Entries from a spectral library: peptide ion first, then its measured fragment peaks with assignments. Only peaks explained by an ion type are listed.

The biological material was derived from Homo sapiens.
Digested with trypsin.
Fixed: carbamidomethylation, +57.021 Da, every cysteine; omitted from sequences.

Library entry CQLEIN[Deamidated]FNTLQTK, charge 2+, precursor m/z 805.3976
147.113	25	y1
272.070	20	b2-NH3
289.096	100	b2
376.221	11	y3
385.153	13	b3-NH3
402.180	44	b3
489.308	9	y4
531.219	18	b4
590.352	9	y5
704.397	16	y6
851.464	25	y7
966.490	97	y8
1079.573	55	y9
1208.618	37	y10
1321.700	41	y11
Confidence: firm, 99%